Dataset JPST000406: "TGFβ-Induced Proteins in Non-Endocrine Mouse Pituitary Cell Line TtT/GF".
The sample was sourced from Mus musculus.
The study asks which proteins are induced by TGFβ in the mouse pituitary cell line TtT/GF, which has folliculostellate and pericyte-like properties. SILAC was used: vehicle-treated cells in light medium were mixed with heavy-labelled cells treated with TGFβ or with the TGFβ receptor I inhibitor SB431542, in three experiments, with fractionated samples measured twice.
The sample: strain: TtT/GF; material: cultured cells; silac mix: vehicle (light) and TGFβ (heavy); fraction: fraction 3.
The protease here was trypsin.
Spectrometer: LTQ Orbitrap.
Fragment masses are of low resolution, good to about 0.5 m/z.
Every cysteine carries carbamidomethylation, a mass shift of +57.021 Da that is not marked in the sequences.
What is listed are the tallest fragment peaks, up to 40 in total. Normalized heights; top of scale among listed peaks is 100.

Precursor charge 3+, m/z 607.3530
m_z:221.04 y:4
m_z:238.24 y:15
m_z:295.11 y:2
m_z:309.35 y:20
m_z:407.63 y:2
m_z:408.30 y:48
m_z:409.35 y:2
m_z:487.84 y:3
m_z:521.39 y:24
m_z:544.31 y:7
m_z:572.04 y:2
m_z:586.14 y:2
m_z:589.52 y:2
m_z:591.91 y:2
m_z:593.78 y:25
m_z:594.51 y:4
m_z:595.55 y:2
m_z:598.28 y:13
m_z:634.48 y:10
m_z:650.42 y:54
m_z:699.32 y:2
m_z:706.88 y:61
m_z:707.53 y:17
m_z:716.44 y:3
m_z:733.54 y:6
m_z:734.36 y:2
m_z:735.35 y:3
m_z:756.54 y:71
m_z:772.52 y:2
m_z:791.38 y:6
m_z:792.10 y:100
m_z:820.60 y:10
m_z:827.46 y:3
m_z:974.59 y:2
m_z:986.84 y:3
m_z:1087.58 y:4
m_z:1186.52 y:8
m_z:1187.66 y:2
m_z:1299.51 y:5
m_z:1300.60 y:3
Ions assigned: 238.24 -> y2 +GR(+6); 309.35 -> y3 +A; 408.30 -> y4 +V; 521.39 -> y5 +L; 634.48 -> y6 +L; 733.54 -> y7 +V; 699.32 -> b6; 827.46 -> b7 +Q; 974.59 -> b8 +F; 487.84 -> b8²⁺; 1087.58 -> b9 +L; 544.31 -> b9²⁺; 1186.52 -> b10 +V; 593.78 -> b10²⁺; 650.42 -> b11²⁺ +L; 706.88 -> b12²⁺ +L; 756.54 -> b13²⁺ +V; 792.10 -> b14²⁺ +A; 820.60 -> b15²⁺ +G; 716.44 -> y7-NH3; 409.35 -> y4 iso1; 734.36 -> y7 iso1; 1187.66 -> b10 iso1
Candidate: IEDNVQQFLVLLVAGR(+6), 0.99
Modifications: a heavy SILAC label on R16
Formula: C76[13C]6H136N22O24
Calculated mass: 1819.0299 Da
Precursor mass error: +4.0 ppm
Share of listed intensity explained: 87%
Bonds covered: 10 of 15
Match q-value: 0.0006
Species: Mus musculus
Measured neutral mass: 1819.037 Da
Order not shown by the fragments: I1-Q6